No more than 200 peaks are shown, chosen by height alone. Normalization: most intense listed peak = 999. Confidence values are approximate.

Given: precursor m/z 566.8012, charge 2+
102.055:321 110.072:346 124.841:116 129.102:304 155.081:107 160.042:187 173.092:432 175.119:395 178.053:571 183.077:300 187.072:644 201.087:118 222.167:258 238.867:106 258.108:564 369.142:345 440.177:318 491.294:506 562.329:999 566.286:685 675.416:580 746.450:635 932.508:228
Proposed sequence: EAGEALATSKR (0.99)
PTMs: none | Formula: C46H81N15O18 | Calculated mass: 1131.5884 Da | Error: -0.5 ppm | Bond coverage: 7 of 10 | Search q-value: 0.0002 | Order taken from the database: E1-A2, T8-K10
Explained peaks:
m/z 102.055: a1
m/z 173.092: a2
m/z 175.119: y1
m/z 183.077: b2-H2O
m/z 187.072: int. GE
m/z 201.087: b2
m/z 258.108: b3
m/z 369.142: b4-H2O
m/z 440.177: b5-H2O
m/z 491.294: y4
m/z 562.329: y5
m/z 675.416: y6
m/z 746.450: y7
m/z 932.508: y9

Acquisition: Proteolytic enzyme: trypsin. The data come from Orbitrap Fusion. Fragment peaks have been charge-reduced to 1+ wherever their charge could be determined.